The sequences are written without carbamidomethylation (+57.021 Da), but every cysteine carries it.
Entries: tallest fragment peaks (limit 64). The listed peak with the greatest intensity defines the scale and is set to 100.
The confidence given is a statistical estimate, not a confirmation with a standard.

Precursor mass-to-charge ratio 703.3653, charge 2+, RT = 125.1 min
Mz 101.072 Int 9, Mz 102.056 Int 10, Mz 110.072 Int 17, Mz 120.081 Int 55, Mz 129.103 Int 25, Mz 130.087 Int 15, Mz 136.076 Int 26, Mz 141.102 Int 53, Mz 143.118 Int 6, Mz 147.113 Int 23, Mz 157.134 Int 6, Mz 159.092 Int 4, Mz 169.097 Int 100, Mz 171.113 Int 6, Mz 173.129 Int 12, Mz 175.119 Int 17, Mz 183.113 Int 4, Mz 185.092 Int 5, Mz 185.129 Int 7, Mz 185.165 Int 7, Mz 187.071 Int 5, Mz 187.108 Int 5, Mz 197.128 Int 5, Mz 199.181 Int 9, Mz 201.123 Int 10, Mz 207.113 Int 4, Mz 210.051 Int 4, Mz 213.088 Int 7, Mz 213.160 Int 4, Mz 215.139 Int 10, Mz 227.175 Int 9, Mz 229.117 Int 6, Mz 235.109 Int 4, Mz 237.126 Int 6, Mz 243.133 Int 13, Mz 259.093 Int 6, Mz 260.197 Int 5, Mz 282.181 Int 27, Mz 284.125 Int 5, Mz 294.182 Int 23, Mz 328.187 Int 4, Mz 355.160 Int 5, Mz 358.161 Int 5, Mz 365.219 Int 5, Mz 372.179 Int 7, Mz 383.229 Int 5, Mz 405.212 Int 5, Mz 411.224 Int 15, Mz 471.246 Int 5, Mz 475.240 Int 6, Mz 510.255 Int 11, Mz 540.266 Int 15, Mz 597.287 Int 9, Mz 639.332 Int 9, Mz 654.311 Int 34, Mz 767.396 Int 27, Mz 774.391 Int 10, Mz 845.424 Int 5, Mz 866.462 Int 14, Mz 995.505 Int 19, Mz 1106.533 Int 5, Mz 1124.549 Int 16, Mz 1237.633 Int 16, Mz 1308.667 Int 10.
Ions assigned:
y1 +K: 147.113
y2 +F: 294.182
y4 +SE: 510.255
y5 +S: 597.287
y6 +G: 654.311
y7 +L: 767.396
y8 +V: 866.462
y9 +E: 995.505
y10 +E: 1124.549
y11 +L: 1237.633
y12 +A: 1308.667
b2 +PA: 169.097
b3 +L: 282.181
b4 +E: 411.224
b5 +E: 540.266
b6 +V: 639.332
y1-H2O: 129.103
y1-NH3: 130.087
y3-H2O: 405.212
y10-H2O: 1106.533
a2: 141.102
a4: 383.229
internal-LG-CO: 143.118
internal-AL-CO: 157.134
internal-LG: 171.113
internal-AL: 185.129
internal-VL-CO: 185.165
internal-EV-CO: 201.123
internal-VL: 213.160
internal-LE-CO: 215.139
internal-EV: 229.117
internal-LE: 243.133
internal-EE: 259.093
internal-EEV: 358.161
internal-LEE: 372.179
internal-LEEV: 471.246
immonium E: 102.056
immonium F: 120.081
Likeliest peptide: PALEEVLGSSEFK, probability 0.99
Intensity explained: 76%
Bonds covered: 11 of 12
Protein: E3 UFM1-protein ligase 1 homolog (ufl-1, Q17750)
Position in protein: 279-291
Species: Caenorhabditis elegans
Order not fixed by the main ion series: S10-E11

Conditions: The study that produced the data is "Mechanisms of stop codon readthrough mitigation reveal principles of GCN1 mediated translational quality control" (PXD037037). The study covers Caenorhabditis elegans and Homo sapiens. Digestion of the proteins employed trypsin. Instrument: Q Exactive HF, HCD.